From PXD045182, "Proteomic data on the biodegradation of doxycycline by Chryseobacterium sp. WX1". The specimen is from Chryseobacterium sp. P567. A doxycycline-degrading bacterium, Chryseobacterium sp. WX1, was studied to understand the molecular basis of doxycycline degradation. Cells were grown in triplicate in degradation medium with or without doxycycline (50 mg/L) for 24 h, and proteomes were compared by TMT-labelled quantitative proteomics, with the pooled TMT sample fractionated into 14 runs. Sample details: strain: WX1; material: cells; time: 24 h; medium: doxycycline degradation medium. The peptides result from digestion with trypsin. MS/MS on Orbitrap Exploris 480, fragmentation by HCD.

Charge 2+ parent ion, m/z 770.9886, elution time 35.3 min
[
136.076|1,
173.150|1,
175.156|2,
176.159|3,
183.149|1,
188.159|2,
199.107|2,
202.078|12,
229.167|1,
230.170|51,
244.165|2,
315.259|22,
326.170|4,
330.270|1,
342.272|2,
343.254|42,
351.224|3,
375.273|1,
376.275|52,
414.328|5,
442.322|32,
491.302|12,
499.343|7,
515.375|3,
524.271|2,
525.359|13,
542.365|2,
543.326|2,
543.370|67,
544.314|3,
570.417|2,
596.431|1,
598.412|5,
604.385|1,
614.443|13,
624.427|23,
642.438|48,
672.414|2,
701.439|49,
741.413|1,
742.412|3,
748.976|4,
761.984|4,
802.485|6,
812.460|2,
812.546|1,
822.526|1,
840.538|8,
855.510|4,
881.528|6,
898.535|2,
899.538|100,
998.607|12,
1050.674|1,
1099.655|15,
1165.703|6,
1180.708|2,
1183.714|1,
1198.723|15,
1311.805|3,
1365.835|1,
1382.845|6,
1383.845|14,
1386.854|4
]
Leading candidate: (+229.16)-IVTVPTPIDK(+229.16)
Confidence: 99%
Molecular formula: C66[13C]8H127N13[15N]2O19
Monoisotopic mass: 1539.9642 Da
Mass error: -1.0 ppm
Share of listed intensity explained: 86%
Bonds covered: 9 of 9
Observed mass: 1539.963 Da
Specificity: one end was not made by the enzyme
Residues whose order the peaks leave open: none
Annotated peaks:
[
136.076|1 [?],
173.150|1 [?],
175.156|2 [?],
176.159|3 [?],
183.149|1 [?],
188.159|2 [?],
199.107|2 [int PT],
202.078|12 [?],
229.167|1 [?],
230.170|51 [tag ion],
244.165|2 [?],
315.259|22 [a1],
326.170|4 [int PID],
330.270|1 [?],
342.272|2 [?],
343.254|42 [b1],
351.224|3 [?],
375.273|1 [?],
376.275|52 [y1],
414.328|5 [a2],
442.322|32 [b2],
491.302|12 [y2],
499.343|7 [?],
515.375|3 [a3],
524.271|2 [int PTPID],
525.359|13 [b3-H2O],
542.365|2 [?],
543.326|2 [?],
543.370|67 [b3],
544.314|3 [?],
570.417|2 [?],
596.431|1 [?],
598.412|5 [?],
604.385|1 [y3],
614.443|13 [a4],
624.427|23 [b4-H2O],
642.438|48 [b4],
672.414|2 [?],
701.439|49 [y4],
741.413|1 [?],
742.412|3 [?],
748.976|4 [?],
761.984|4 [parent-H2O^2],
802.485|6 [y5],
812.460|2 [?],
812.546|1 [a6],
822.526|1 [b6-H2O],
840.538|8 [b6],
855.510|4 [?],
881.528|6 [y6-H2O],
898.535|2 [?],
899.538|100 [y6],
998.607|12 [y7],
1050.674|1 [b8],
1099.655|15 [y8],
1165.703|6 [b9],
1180.708|2 [y9-H2O],
1183.714|1 [?],
1198.723|15 [y9],
1311.805|3 [?],
1365.835|1 [?],
1382.845|6 [?],
1383.845|14 [?],
1386.854|4 [?]
]